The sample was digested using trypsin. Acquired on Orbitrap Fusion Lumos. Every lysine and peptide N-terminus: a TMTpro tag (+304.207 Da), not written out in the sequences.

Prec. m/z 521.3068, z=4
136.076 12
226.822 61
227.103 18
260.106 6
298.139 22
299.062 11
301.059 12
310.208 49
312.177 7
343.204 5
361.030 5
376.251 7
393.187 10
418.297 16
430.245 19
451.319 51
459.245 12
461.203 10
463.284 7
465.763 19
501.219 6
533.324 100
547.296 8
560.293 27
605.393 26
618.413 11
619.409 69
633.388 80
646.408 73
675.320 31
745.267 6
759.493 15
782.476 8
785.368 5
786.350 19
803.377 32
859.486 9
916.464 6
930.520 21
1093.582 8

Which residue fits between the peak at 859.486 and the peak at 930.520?
A gap of 71.034 fits alanine (A), residue mass 71.037.

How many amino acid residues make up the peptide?
Number of residues: 15.

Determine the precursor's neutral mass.
Subtract 1.00728 from the m/z and multiply the result by 4: 2081.198 Da.

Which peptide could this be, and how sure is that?
1. ASGLPEAYVASLPAK | 0.99

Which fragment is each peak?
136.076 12 immonium Y
226.822 61 none
227.103 18 none
260.106 6 none
298.139 22 internal-PEA
299.062 11 none
301.059 12 none
310.208 49 y3++
312.177 7 none
343.204 5 none
361.030 5 none
376.251 7 b1
393.187 10 none
418.297 16 none
430.245 19 none
451.319 51 y1
459.245 12 none
461.203 10 internal-PEAY
463.284 7 b2
465.763 19 none
501.219 6 none
533.324 100 none
547.296 8 none
560.293 27 none
605.393 26 a4
618.413 11 none
619.409 69 y3
633.388 80 b4
646.408 73 none
675.320 31 none
745.267 6 none
759.493 15 none
782.476 8 none
785.368 5 none
786.350 19 none
803.377 32 none
859.486 9 b6
916.464 6 none
930.520 21 b7
1093.582 8 b8